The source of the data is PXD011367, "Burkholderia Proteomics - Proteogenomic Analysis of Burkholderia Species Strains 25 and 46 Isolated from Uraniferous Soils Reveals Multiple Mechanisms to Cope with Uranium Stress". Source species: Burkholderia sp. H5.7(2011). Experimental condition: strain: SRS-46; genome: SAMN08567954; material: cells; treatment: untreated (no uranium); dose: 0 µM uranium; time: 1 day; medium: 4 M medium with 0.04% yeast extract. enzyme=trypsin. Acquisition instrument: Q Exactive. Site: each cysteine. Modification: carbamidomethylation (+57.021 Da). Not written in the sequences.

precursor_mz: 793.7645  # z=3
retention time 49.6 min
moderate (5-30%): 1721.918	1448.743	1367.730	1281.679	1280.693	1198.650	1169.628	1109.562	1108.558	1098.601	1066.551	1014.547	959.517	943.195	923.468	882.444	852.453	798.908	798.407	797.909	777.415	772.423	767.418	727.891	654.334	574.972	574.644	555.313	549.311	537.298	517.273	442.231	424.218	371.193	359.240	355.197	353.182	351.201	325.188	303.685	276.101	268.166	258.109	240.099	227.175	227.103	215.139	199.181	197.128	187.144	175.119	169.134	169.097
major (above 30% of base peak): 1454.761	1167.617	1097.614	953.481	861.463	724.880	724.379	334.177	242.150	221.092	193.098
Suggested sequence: GYLQPVPAVSSITLADLHNIDR 99%
Monoisotopic mass: 2378.2594 Da
Explained intensity: 64%
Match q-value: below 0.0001
Order not fixed by the main ion series: G1-Y2, P5-V6, P7-A8, T13-L14, N19-D21
Labelled peaks:
| m/z | ion |
|---|---|
| 169.10 | int PA |
| 169.13 | int PV-CO |
| 175.12 | y1 |
| 187.14 | int IT-CO |
| 193.10 | a2 |
| 197.13 | int PV |
| 215.14 | int IT |
| 221.09 | b2 |
| 242.15 | int LQ |
| 268.17 | int VPA |
| 325.19 | int QPV |
| 334.18 | b3 |
| 355.20 | int PAVS |
| 442.23 | int PAVSS |
| 517.27 | y4 |
| 555.31 | int PAVSSI |
| 654.33 | y5 |
| 727.89 | y13 2+ |
| 767.42 | y6 |
| 777.42 | y14 2+ |
| 852.45 | y16-H2O 2+ |
| 861.46 | y16 2+ |
| 882.44 | y7 |
| 953.48 | y8 |
| 959.52 | y18 2+ |
| 1014.55 | y19-H2O 2+ |
| 1167.62 | y10 |
| 1280.69 | y11 |
| 1367.73 | y12 |
| 1454.76 | y13 |
| 1721.92 | y16 |